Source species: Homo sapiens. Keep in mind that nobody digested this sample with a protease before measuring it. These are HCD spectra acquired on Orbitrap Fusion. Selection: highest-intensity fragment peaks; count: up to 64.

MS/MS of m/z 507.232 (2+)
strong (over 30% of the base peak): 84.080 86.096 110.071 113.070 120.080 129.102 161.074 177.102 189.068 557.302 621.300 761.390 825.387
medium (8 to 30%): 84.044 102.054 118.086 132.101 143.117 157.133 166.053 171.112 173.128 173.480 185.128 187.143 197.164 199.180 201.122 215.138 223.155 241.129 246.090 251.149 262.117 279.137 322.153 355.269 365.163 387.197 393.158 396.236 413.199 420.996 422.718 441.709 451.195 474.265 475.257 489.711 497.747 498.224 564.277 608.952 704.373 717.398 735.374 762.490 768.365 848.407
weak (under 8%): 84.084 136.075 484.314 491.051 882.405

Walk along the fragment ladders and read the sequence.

Precursor neutral mass is 1012.449 Da (m/z 507.232, charge state 2+).

y ladder, starting at 19.018 for water plus a proton, read from the C-terminus:
y1 166.053: +147.035 = M(+15.99)
y2 322.153: +156.100 = R
y3 451.195: +129.042 = E
y4 564.277: +113.082 = L/I
y5 621.300: +57.023 = G
y6 768.365: +147.065 = F
y7 825.387: +57.022 = G
From the last y ion to the intact peptide (MH+): 188.07 = a gap consistent with G + M, or S + T

b ions read from the N-terminal end; the starting point is a proton (1.007):
b2 189.068: +188.061 = a gap consistent with G + M, or S + T
b3 246.090: +57.022 = G
b4 393.158: +147.068 = F
b? 848.407: +455.249 = a gap of unknown composition
The whole peptide (MH+ - H2O) lies 147.04 above the last b ion, matching M(+15.99)

So far the sequence reads (188.061 Da)GFGLERM(+15.99), with masses in place of the unread parts. Each L may be isoleucine.

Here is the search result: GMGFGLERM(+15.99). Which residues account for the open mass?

- GM: calculated 188.062, observed 188.061
Calculated mass 1012.447 Da; observed 1012.449 Da.

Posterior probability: 0.99
Peaks accounted for: 86.10 -> imm(L/I), 621.30 -> y5, 825.39 -> y7, 161.07 -> a2, 120.08 -> imm(F), 557.30 -> y5-CH4SO, 761.39 -> y7-CH4SO, 189.07 -> b2, 451.20 -> y3, 365.16 -> a4, 413.20 -> y7++, 246.09 -> b3, 498.22 -> p-H2O++, 564.28 -> y4, 768.37 -> y6, 84.04 -> imm(E-H2O), 262.12 -> GFG internal, 143.12 -> GL-CO internal, 393.16 -> b4, 102.05 -> imm(E), 322.15 -> y2, 704.37 -> y6-CH4SO, 387.20 -> y3-CH4SO, 171.11 -> GL internal, 848.41 -> b8, 166.05 -> y1